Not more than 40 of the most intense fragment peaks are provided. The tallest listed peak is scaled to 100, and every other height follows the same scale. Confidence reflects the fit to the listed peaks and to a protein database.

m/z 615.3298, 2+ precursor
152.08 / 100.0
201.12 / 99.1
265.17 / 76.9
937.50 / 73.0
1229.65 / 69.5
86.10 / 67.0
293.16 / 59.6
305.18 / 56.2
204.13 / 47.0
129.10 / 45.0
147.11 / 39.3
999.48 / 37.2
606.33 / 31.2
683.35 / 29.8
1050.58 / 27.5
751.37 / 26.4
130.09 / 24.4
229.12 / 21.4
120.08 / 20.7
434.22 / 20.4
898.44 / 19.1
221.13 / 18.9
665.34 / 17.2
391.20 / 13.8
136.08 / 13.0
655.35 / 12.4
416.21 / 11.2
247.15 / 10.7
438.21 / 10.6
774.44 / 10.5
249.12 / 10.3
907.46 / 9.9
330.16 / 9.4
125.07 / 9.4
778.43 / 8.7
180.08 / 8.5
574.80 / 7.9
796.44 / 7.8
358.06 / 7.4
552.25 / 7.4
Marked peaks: 147.11 is y1; 204.13 is y2; 305.18 is y3; 434.22 is y4; 774.44 is y7; 937.50 is y8; 1050.58 is y9; 180.08 is b1; 293.16 is b2; 683.35 is b5; 796.44 is b6; 129.10 is y1-H2O; 130.09 is y1-NH3; 416.21 is y4-H2O; 438.21 is b3-H2O; 552.25 is b4-H2O; 665.34 is b5-H2O; 907.46 is b7-H2O; 152.08 is a1; 265.17 is a2; 655.35 is a5; 606.33 is precursor-H2O 2+; 1229.65 is precursor; 391.20 is int IYN; 86.10 is Imm-L/I; 136.08 is Imm-Y
Candidate: [Acetyl]-HIYNLIETGK
Confidence: 90%
Could also be: none found
Formula: C56H88N14O17 | Calculated mass: 1228.6452 Da | Intensity explained: 74% | Bonds covered: 8 of 9 | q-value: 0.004 | Observed mass: 1228.645 Da

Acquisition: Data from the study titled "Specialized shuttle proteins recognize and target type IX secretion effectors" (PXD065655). The sample is from Flavobacterium johnsoniae. Sample conditions: strain: CJ1827 (streptomycin-resistant derivative of ATCC 17061); material: cell lysate; medium: Casitone Yeast Extract (CYE); extract: anti-GFP co-immunoprecipitation after DSSO cross-linking. The peptides come from proteins digested with trypsin. Which instrument? Q Exactive Plus. The peak lists were processed by MaxQuant, which moves fragments of known charge to their 1+ m/z.